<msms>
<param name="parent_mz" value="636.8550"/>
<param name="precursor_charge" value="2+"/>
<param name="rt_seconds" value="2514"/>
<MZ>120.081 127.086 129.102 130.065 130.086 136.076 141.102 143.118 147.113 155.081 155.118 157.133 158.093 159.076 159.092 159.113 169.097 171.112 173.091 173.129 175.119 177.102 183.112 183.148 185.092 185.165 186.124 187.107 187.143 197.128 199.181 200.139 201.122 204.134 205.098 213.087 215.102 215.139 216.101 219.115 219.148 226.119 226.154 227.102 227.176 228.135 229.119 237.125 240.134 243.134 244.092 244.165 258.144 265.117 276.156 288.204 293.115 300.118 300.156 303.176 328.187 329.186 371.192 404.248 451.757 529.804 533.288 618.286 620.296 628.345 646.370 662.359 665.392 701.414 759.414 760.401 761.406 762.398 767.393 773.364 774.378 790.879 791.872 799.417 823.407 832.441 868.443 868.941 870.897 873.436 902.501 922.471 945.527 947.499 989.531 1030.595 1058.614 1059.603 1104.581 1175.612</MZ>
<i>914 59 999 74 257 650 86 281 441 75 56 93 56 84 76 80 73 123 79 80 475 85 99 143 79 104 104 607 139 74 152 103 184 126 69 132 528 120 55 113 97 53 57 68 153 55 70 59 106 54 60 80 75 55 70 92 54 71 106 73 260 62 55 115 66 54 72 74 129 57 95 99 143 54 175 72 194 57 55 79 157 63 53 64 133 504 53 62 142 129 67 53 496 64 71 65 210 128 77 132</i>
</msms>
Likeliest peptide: DVILADLEKEK [0.99]
Chemical formula: C56H97N13O20
Mass error: -1.4 ppm
Matched intensity: 36%
Backbone bonds with an ion: 9 of 10
Source protein: Remorin (DBP, O80837)
Taxon: Arabidopsis thaliana
Measured neutral mass: 1271.695 Da
Residues whose order the peaks leave open: D1-V2
Labelled peaks: 147.113 [y1]; 276.156 [y2]; 404.248 [y3]; 533.288 [y4]; 646.370 [y5]; 761.406 [y6]; 832.441 [y7]; 945.527 [y8]; 1058.614 [y9]; 529.804 [y9 2+]; 215.102 [b2]; 328.187 [b3]; 129.102 [y1-H2O]; 130.086 [y1-NH3]; 258.144 [y2-H2O]; 187.107 [a2]; 628.345 [precursor-NH3 2+]; 300.156 [internal-LAD]

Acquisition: Sample source (organism): Arabidopsis thaliana. Protein cleavage by trypsin. Setup: Orbitrap Exploris 480, HCD.